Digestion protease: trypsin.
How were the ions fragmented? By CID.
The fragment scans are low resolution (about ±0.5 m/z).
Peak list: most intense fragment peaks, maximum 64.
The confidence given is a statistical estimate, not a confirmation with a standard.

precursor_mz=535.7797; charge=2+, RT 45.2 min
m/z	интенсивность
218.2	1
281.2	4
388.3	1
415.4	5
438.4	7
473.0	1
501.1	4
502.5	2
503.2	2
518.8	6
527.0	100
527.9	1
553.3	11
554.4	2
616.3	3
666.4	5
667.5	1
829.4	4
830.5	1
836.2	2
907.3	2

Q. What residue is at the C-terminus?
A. Lysine, i.e. K.

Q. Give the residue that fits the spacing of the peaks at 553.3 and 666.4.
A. The observed gap, 113.1, agrees with the residue mass of leucine or isoleucine (L/I), 113.1.

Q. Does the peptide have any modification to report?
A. The answer is no.

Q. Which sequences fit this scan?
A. QLYLDGYAK (firm)

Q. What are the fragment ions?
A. {"y2": 218.2, "b3-NH3": 388.3, "y7 2+": 415.4, "y4": 438.4, "precursor-H2O 2+": 527.0, "y5": 553.3, "y5 13C": 554.4, "b5-NH3": 616.3, "y6": 666.4, "y6 13C": 667.5, "y7": 829.4, "y7 13C": 830.5}

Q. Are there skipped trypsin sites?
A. No site was missed.

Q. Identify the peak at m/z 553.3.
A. The signal at m/z 553.3 corresponds to y5, namely the last 5 residues (DGYAK), charge 1+.

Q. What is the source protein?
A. Leucine--tRNA ligase (leuS, A0A1M6BID4, Butyrivibrio fibrisolvens), residues 142 to 150.

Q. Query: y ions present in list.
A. y2, y4, y5, y6 and y7.